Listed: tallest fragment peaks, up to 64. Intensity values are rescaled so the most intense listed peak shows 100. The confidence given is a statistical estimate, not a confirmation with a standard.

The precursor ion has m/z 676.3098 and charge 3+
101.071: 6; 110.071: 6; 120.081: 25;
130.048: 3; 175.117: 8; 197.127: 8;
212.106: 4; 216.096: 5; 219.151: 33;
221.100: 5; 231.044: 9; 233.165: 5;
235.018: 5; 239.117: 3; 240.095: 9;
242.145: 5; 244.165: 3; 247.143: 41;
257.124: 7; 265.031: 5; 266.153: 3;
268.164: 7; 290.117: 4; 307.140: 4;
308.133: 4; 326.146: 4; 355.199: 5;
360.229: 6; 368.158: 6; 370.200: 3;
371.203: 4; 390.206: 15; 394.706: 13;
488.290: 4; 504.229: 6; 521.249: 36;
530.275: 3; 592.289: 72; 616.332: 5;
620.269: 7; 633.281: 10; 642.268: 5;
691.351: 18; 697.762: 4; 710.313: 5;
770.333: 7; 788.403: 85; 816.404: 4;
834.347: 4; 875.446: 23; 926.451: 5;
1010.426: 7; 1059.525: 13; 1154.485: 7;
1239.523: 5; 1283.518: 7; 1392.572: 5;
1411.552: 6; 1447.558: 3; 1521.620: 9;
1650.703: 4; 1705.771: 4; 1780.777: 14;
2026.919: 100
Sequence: VFLQQQC[+305.0682]SPVAMSQR
Reliability: strong, 90%
Other candidates: none in contention
Mods: glutathionylation on C7
Elemental formula: C83H135N25O28S3
Theoretical neutral mass: 2025.9071 Da
Precursor mass error: +0.3 ppm
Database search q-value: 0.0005
Observed mass: 2025.908 Da
Residues the ladder does not order: V1-F2, S13-Q14
Annotation:
* 101.07 = imm. Q
* 120.08 = imm. F
* 175.12 = y1+
* 197.13 = internal PV
* 216.10 = internal SQ
* 219.15 = a2+
* 247.14 = b2+
* 257.12 = internal QQ
* 268.16 = internal PVA
* 290.12 = internal AMS
* 355.20 = internal SPVA
* 360.23 = b3+
* 390.21 = y3+
* 394.71 = y7++
* 488.29 = b4+
* 504.23 = y4-NH3+
* 521.25 = y4+
* 592.29 = y5+
* 642.27 = y9++
* 691.35 = y6+
* 770.33 = y11++
* 788.40 = y7+
* 834.35 = y12++
* 875.45 = y8+
* 1239.52 = b8+
* 1283.52 = y9+
* 1411.55 = y10+
* 1521.62 = y11-H2O+
* 1780.78 = y13+
* 2026.92 = precursor+

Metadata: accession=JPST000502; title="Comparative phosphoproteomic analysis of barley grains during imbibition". Conditions of this sample: organism: Hordeum vulgare; strain: Golden Promise; material: embryo; extract: phosphopeptide enrichment (HAMMOC, titania). The digest was prepared with trypsin. What were the spectra measured on? TripleTOF 5600.